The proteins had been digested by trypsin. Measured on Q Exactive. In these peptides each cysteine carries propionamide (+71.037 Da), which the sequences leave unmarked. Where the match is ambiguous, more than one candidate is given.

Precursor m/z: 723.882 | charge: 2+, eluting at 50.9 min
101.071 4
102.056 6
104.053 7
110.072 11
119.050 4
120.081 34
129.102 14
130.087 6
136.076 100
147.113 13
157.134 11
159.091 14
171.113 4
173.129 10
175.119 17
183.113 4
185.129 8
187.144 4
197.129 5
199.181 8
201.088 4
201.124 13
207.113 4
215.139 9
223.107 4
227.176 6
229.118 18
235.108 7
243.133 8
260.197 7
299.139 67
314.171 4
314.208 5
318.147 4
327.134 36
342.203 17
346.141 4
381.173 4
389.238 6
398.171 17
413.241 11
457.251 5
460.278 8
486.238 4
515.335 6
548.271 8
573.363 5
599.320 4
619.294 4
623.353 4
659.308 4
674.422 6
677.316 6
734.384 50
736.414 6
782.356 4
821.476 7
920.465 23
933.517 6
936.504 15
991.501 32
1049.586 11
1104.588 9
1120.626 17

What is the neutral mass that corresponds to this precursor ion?
The calculation (m/z − 1.00728) × 2 returns 1445.749 Da.

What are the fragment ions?
136.076 imm Y
299.139 a2
327.134 b2
120.081 imm F
229.118 ID internal
398.171 b3
1120.626 y10
936.504 y8
129.102 y1-H2O
201.124 ID-CO internal
147.113 y1
157.134 AI-CO internal
1049.586 y9
215.139 TL internal
185.129 AI internal
243.133 EI internal
460.278 y4
260.197 y2
235.108 YA internal
821.476 y7
130.087 y1-NH3
102.056 imm E
389.238 y3
573.363 y5
197.129 TL-H2O internal
201.088 AE internal
207.113 YA-CO internal
314.171 LAE internal
187.144 TL-CO internal

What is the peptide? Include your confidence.
YYAIDFTLAEIK
Est. probability: 0.99

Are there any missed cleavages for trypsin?
None were missed.

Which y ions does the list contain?
y1, y2, y3, y4, y5, y7, y8, y9 and y10.

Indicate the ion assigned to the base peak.
The m/z 136.076 peak is imm Y, meaning the immonium ion of tyrosine.

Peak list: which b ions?
b2 and b3.